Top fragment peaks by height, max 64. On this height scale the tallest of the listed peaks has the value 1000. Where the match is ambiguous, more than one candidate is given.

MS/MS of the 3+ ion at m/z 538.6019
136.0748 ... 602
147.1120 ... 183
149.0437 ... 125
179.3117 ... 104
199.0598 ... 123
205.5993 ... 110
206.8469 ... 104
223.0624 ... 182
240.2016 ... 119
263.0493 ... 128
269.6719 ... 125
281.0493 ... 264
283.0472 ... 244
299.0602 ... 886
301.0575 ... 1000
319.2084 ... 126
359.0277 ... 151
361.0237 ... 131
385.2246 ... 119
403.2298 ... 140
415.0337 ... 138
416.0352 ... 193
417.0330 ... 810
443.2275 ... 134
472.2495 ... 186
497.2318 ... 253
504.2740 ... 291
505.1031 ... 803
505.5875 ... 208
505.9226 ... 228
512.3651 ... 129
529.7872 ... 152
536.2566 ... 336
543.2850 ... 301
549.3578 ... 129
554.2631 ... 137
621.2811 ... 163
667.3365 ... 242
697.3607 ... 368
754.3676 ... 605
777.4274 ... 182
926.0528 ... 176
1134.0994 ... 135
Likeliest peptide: [Carbamidomethyl]-KTGQAPGYSYTAANK
Probability: 55%
Not ruled out: K[Carbamidomethyl]TGQAPGYSYTAANK, probability 10%; something else, probability 35%
The peaks do not settle the modification site.
Neutral mass: 1612.784 Da
Fragment matches (best match): 147.1120 [y1]; 403.2298 [y4]; 504.2740 [y5]; 667.3365 [y6]; 754.3676 [y7]; 536.2566 [y10^2]; 472.2495 [b4]; 543.2850 [b5]; 697.3607 [b7]; 136.0748 [imm. Y]

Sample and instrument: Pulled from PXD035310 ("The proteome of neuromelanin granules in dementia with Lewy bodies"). The specimen is from Homo sapiens. For digestion, trypsin was used. The spectra come from Orbitrap Fusion Lumos, and fragmentation was by HCD.